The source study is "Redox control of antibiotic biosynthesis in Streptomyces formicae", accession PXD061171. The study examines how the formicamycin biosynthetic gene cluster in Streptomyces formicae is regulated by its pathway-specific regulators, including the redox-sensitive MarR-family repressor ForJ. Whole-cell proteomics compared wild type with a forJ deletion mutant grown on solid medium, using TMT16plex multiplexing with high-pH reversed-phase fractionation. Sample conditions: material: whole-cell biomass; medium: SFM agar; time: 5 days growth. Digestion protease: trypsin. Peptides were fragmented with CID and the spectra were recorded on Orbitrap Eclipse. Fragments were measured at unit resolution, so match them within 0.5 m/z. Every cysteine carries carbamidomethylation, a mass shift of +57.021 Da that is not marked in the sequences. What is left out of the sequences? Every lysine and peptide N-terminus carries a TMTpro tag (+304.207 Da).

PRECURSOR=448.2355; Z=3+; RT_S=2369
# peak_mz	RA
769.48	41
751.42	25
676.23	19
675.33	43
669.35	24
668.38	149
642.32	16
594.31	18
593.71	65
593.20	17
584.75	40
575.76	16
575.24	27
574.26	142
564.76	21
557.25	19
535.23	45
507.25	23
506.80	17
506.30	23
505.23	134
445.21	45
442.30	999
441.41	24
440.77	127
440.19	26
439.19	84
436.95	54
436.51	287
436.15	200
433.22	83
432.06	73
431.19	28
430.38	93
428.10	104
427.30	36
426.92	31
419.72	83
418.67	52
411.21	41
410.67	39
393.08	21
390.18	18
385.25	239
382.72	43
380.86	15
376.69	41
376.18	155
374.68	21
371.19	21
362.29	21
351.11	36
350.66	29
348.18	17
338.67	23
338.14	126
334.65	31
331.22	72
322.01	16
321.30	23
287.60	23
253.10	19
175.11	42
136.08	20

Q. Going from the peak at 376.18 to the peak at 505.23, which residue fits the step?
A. The interval measures 129.05 and matches glutamate (E), residue mass 129.04.

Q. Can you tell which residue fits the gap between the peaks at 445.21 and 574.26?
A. They sit 129.05 apart, and that matches glutamate (E) (residue mass 129.04).

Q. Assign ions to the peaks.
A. 175.11 -> y1 +R; 331.22 -> y3 +GV; 445.21 -> y4 +N; 574.26 -> y5 +E; 287.60 -> y5++; 675.33 -> y6 +T; 338.14 -> y6++; 419.72 -> y7++ +Y; 376.18 -> b1 +A; 505.23 -> b2 +E; 668.38 -> b3 +Y; 769.48 -> b4 +T; 385.25 -> b4++; 535.23 -> b7++ +ENG; 584.75 -> b8++ +V; 751.42 -> b4-H2O; 440.77 -> b5-H2O++; 442.30 -> prec-H2O+++; 136.08 -> Y immonium; 506.30 -> b2 iso1; 575.24 -> y5 iso1; 669.35 -> b3 iso1; 676.23 -> y6 iso1

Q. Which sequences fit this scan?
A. AEYTENGVR
Confidence: 99%

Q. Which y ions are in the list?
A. y1, y3, y4, y5, y6 and y7.

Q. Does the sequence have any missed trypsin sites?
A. No.

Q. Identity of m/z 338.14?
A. m/z 338.14 is labelled y6++, which refers to the last 6 residues (TENGVR), charge 2+.